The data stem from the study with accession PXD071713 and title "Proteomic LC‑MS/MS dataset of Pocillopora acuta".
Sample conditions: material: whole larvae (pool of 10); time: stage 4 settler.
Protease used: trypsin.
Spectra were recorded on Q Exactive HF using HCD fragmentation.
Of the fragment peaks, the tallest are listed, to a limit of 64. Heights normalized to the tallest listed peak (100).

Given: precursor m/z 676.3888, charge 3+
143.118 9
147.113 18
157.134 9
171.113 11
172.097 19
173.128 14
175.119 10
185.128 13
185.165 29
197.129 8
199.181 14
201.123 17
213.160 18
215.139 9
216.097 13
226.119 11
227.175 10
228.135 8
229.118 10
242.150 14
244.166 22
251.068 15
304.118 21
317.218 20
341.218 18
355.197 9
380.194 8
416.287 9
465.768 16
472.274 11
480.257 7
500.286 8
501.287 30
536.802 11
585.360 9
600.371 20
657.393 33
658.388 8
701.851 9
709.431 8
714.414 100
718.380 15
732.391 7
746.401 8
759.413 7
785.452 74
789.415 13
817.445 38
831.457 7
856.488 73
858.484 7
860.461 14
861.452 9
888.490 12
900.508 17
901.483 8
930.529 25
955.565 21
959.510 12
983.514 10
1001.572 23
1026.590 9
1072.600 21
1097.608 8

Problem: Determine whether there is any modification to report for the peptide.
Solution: No reportable modification.

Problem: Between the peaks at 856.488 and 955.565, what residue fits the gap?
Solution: The gap amounts to 99.077; the matching residue is valine (V) at residue mass 99.068.

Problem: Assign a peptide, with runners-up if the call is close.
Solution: LVQIEYALAAVAAGGPSVGIK, probability 99%

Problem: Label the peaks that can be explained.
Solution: 143.118 [int AV-CO], 147.113 [y1], 157.134 [int AL-CO], 171.113 [int AV], 185.128 [int AL], 185.165 [a2], 213.160 [b2], 228.135 [int VQ], 242.150 [int QI], 317.218 [y3], 341.218 [b3], 416.287 [y4], 600.371 [y6], 657.393 [y7], 714.414 [y8], 746.401 [b6], 785.452 [y9], 817.445 [b7], 856.488 [y10], 930.529 [b8], 955.565 [y11], 1001.572 [b9], 1026.590 [y12], 1072.600 [b10]

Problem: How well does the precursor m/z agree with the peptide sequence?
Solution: Computed m/z 676.3894, giving -0.8 ppm error.